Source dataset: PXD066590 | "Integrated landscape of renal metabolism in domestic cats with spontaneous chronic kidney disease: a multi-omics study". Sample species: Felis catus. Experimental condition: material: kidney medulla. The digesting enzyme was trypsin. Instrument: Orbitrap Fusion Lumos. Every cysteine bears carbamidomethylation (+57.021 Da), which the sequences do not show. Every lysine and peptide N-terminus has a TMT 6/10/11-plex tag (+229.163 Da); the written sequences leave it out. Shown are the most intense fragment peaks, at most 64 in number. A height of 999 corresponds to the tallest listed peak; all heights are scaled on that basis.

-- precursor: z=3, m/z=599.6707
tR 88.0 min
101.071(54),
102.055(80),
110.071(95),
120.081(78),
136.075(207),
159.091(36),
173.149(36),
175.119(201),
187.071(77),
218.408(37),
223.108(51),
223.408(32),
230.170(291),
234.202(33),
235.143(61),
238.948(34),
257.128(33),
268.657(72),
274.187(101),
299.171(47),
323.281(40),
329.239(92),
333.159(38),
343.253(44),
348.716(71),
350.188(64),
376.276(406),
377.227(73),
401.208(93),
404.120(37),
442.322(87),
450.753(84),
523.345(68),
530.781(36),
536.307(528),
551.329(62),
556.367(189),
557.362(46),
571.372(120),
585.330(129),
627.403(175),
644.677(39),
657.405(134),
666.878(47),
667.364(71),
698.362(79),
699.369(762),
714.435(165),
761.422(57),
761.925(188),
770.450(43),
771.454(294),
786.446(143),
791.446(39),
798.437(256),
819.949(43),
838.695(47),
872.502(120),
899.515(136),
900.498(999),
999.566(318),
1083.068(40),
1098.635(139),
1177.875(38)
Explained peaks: 376.276: y_1 +K; 536.307: y_2 +C; 268.657: y_2^2; 699.369: y_3 +Y; 350.188: y_3^2; 798.437: y_4 +V; 343.253: b_1 +L; 442.322: b_2 +V; 556.367: b_3 +N; 627.403: b_4 +A; 714.435: b_5 +S; 771.454: b_6 +G; 900.498: b_7 +E; 999.566: b_8 +V; 1098.635: b_9 +V; 872.502: a_7; 187.071: int(GE); 102.055: imm(E); 136.075: imm(Y); 230.170: cleaved tag
Top hit: LVNASGEVVYCK [99%]
Modified residues: only the fixed ones
Elemental formula: C74[13C]8H135N17[15N]2O23S
Calculated mass: 1795.9908 Da
Mass error: -0.3 ppm
Intensity explained: 63%
Backbone bonds with an ion: 11 of 11
Protein: Catalase (CAT, A0ABI7Z787)
Residues: 272-283
Taxon: Felis catus
Observed mass: 1795.990 Da